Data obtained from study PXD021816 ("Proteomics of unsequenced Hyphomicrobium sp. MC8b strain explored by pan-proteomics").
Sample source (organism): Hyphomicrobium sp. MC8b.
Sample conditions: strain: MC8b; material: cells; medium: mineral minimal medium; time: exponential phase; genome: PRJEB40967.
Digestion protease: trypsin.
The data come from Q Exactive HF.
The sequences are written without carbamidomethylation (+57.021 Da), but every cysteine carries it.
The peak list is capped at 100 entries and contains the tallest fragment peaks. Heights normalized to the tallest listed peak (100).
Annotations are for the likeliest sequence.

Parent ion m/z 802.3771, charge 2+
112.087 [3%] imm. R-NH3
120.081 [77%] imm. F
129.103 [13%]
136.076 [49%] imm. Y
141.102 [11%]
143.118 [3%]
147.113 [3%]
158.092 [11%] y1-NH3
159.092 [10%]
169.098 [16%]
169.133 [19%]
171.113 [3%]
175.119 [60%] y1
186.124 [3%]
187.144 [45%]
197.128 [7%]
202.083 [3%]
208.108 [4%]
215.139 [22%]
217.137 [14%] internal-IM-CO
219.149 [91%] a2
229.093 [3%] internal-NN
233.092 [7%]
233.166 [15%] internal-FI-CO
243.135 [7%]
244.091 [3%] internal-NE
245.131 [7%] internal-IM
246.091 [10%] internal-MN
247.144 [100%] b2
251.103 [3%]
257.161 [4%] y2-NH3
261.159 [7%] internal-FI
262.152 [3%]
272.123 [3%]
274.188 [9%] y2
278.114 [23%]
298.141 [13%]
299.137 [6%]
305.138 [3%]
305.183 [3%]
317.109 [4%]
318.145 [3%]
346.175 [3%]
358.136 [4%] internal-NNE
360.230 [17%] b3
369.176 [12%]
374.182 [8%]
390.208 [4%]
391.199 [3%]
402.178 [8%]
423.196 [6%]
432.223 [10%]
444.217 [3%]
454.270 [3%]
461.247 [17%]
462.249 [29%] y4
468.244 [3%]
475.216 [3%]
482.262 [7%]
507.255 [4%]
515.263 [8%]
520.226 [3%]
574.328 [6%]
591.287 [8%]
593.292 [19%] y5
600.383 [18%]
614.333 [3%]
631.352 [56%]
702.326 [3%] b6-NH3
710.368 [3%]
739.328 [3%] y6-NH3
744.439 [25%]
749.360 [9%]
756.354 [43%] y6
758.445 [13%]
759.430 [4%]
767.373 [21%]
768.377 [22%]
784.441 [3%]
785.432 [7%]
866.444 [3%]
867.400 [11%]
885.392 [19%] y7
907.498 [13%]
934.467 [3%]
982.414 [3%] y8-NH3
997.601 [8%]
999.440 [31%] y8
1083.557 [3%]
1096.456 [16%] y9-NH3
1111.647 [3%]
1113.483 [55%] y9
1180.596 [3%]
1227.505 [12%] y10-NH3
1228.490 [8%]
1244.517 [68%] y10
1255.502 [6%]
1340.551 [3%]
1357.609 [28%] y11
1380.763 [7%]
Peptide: VFIMNNEYMGMVR (confident, 99%)
Modified residues: none; Molecular formula: C70H110N18O19S3; Calculated mass: 1602.7357 Da; Precursor mass error: +2.5 ppm; Bond coverage: 10 of 12; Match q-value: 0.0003; Protein: Acetolactate synthase (SAMN04488557_1224, A0A1I7N3T5); Position in protein: 472-484; Measured neutral mass: 1602.740 Da